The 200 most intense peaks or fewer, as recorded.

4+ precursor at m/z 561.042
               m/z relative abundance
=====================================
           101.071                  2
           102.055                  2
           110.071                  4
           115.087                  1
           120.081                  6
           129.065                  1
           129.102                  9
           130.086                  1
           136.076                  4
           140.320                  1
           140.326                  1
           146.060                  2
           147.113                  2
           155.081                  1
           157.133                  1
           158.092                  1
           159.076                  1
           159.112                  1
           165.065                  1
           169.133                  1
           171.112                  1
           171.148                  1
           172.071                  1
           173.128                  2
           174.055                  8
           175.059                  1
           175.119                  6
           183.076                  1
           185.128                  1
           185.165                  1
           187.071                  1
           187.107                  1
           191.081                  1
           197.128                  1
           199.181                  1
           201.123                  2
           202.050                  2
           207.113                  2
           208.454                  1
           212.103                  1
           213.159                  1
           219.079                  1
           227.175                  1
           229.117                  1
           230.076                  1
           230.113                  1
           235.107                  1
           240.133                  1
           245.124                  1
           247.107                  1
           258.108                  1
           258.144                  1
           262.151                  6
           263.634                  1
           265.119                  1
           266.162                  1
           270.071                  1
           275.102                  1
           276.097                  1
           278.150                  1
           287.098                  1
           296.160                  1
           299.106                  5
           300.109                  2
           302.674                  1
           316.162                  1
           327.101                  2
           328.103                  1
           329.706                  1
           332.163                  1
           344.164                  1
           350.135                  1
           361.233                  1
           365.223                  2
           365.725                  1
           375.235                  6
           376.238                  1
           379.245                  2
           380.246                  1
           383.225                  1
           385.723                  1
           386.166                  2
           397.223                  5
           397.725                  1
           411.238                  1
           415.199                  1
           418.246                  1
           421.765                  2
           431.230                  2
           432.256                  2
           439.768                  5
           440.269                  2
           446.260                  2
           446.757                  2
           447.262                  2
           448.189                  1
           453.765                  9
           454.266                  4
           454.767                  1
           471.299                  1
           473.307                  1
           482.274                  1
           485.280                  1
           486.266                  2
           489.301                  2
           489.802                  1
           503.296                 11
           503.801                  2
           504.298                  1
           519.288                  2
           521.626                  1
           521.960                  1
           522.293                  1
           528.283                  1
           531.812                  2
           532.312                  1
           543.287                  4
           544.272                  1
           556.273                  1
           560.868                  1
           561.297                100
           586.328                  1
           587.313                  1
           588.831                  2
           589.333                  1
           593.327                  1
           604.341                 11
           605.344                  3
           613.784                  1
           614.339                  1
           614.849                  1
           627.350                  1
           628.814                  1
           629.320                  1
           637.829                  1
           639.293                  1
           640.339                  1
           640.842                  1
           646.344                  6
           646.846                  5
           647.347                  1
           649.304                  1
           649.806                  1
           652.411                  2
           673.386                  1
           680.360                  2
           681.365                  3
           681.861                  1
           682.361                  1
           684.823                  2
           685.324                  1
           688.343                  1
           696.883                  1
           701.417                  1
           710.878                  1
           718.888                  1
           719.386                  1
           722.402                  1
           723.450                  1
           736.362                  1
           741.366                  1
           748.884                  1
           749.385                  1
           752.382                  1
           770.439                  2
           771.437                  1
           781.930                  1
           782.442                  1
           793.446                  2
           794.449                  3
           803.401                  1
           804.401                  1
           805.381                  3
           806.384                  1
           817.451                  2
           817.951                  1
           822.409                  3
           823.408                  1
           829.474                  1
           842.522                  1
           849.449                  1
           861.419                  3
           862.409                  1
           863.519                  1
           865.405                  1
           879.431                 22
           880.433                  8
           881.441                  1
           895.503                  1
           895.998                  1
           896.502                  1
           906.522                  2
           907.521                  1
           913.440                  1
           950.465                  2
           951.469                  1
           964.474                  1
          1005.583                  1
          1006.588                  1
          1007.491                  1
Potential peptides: {"HKIPVM[+15.9949]ALVGNDAGW[+31.9898]TQISR": "fairly high, 85%"}
Modified residues: oxidation on M6 and dioxidation on W15
Molecular formula: C97H157N29O30S
Bonds covered: 16 of 19
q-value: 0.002
Neutral mass: 2240.139 Da
Order not shown by the fragments: H1-K2, P4-M6
Peaks accounted for: 175.119 -> y(1) +R | 262.151 -> y(2) +S | 375.235 -> y(3) +I | 503.296 -> y(4) +Q | 604.341 -> y(5) +T | 302.674 -> y(5)^2+ | 822.409 -> y(6) +W[+31.9898] | 879.431 -> y(7) +G | 950.465 -> y(8) +A | 266.162 -> b(2) +HK | 379.245 -> b(3) +I | 722.402 -> b(6) +PVM[+15.9949] | 397.223 -> b(7)^2+ +A | 906.522 -> b(8) +L | 453.765 -> b(8)^2+ | 1005.583 -> b(9) +V | 531.812 -> b(10)^2+ +G | 588.831 -> b(11)^2+ +N | 646.344 -> b(12)^2+ +D | 431.230 -> b(12)^3+ | 158.092 -> y(1)-NH3 | 245.124 -> y(2)-NH3 | 485.280 -> y(4)-H2O | 486.266 -> y(4)-NH3 | 586.328 -> y(5)-H2O | 587.313 -> y(5)-NH3 | 804.401 -> y(6)-H2O | 805.381 -> y(6)-NH3 | 861.419 -> y(7)-H2O | 862.409 -> y(7)-NH3 | 361.233 -> b(3)-H2O | 842.522 -> b(8)-CH4SO | 637.829 -> b(12)-NH3^2+ | 129.065 -> int(AG) | 157.133 -> int(AL-CO) | 159.076 -> int(DA-CO) | 169.133 -> int(PV-CO) | 172.071 -> int(GN) | 173.128 -> int(IS-CO) | 185.128 -> int(AL) | 185.165 -> int(LV-CO) | 187.071 -> int(DA) | 197.128 -> int(PV) | 201.123 -> int(IS) | 212.103 -> int(TQ-H2O) | 213.159 -> int(LV) | 219.079 -> int(M[+15.9949]A) | 230.076 -> int(ND) | 230.113 -> int(TQ) | 276.097 -> int(GW[+31.9898]) | 287.098 -> int(GND) | 332.163 -> int(M[+15.9949]AL) | 344.164 -> int(PVM[+15.9949]) | 386.166 -> int(VGND) | 415.199 -> int(PVM[+15.9949]A) | 528.283 -> int(PVM[+15.9949]AL) | 627.350 -> int(PVM[+15.9949]ALV) | 101.071 -> Q immonium | 110.071 -> H immonium | 376.238 -> y(3) 13C | 380.246 -> b(3) 13C | 397.725 -> b(7)^2+ 13C | 454.266 -> b(8)^2+ 13C | 454.767 -> b(8)^2+ 13C2 | 504.298 -> y(4) 13C | 532.312 -> b(10)^2+ 13C | 589.333 -> b(11)^2+ 13C | 605.344 -> y(5) 13C | 646.846 -> b(12)^2+ 13C | 647.347 -> b(12)^2+ 13C2 | 806.384 -> y(6)-NH3 13C | 823.408 -> y(6) 13C | 880.433 -> y(7) 13C | 881.441 -> y(7) 13C2 | 907.521 -> b(8) 13C | 951.469 -> y(8) 13C | 1006.588 -> b(9) 13C

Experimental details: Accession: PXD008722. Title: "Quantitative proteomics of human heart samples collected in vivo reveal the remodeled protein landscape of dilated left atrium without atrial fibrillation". The sample is from Homo sapiens. Sample conditions: material: right atrium biopsy; clinical group: mitral valve regurgitation; fraction: 6. The protease used was trypsin. Fragmentation: HCD; instrument: Q Exactive.